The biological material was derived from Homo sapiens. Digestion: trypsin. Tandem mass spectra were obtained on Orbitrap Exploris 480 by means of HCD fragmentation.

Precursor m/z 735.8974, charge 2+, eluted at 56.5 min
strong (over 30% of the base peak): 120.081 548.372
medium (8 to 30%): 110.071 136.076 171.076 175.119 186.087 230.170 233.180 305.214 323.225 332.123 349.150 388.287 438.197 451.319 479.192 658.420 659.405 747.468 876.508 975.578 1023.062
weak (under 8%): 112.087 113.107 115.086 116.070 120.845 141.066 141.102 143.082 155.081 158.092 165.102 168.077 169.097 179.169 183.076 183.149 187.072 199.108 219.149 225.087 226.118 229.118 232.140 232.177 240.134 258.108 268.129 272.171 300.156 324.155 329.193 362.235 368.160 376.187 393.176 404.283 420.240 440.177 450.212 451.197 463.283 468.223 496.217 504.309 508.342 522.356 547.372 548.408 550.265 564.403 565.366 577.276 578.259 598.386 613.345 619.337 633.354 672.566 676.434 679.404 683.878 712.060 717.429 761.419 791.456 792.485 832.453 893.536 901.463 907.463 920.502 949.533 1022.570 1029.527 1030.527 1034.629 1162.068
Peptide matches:
- QGYFVEAQPK[+304.2071] | confident
PTMs: a TMTpro tag on K10
Calculated monoisotopic mass: 1469.7839 Da
Precursor mass error: -2.5 ppm
Backbone bonds with an ion: 8 of 9
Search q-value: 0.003
Protein: Serum amyloid P-component (APCS, P02743)
Taxon: Homo sapiens
Measured neutral mass: 1469.780 Da
Order taken from the database: Q1-G2
Explained peaks:
m/z 451.319: y1
m/z 548.372: y2
m/z 676.434: y3
m/z 747.468: y4
m/z 876.508: y5
m/z 975.578: y6
m/z 186.087: b2
m/z 349.150: b3
m/z 496.217: b4
m/z 658.420: y3-H2O
m/z 659.405: y3-NH3
m/z 168.077: b2-H2O
m/z 332.123: b3-NH3
m/z 479.192: b4-NH3
m/z 577.276: b5-H2O
m/z 578.259: b5-NH3
m/z 158.092: a2
m/z 468.223: a4
m/z 226.118: QP internal
m/z 229.118: VE internal
m/z 300.156: VEA internal
m/z 368.160: GYF internal
m/z 376.187: FVE internal
m/z 120.081: immonium F
m/z 136.076: immonium Y
m/z 305.214: tag ion